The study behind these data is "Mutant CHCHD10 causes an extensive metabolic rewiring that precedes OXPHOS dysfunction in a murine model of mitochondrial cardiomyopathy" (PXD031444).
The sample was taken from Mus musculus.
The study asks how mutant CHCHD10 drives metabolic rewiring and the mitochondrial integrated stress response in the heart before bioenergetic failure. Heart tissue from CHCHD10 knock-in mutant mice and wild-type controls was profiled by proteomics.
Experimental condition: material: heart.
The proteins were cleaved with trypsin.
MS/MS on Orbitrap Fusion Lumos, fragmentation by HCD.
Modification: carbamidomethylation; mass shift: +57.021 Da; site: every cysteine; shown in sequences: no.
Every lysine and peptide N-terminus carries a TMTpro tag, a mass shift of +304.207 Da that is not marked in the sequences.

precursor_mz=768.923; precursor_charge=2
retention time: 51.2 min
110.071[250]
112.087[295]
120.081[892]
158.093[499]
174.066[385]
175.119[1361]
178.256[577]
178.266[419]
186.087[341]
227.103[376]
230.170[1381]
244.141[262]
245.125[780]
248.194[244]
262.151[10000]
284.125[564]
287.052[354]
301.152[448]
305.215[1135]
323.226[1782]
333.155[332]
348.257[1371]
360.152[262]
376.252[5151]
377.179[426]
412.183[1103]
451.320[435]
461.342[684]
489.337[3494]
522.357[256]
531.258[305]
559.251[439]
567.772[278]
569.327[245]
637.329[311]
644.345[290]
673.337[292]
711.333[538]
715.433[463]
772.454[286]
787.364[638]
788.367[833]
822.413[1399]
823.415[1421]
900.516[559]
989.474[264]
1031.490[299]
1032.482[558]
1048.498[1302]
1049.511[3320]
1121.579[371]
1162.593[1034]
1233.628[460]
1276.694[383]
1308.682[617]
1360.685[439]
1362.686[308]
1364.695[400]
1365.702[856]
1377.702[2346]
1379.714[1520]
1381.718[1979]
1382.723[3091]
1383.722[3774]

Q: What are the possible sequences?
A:
#1 AIPEGQFIDSR, secure

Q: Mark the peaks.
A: imm R-NH3 112.087, imm F 120.081, y1-NH3 158.093, y1 175.119, int GQ 186.087, int PE 227.103, y2-H2O 244.141, y2-NH3 245.125, y2 262.151, int PEG 284.125, intact tag 305.215, int GQF 333.155, a1 348.257, y3-NH3 360.152, b1 376.252, y3 377.179, int PEGQ 412.183, a2 461.342, b2 489.337, int PEGQF 559.251, y5 637.329, b4 715.433, b5 772.454, y7 822.413, y7+i 823.415, b6 900.516, y9-NH3 1031.490, y9 1048.498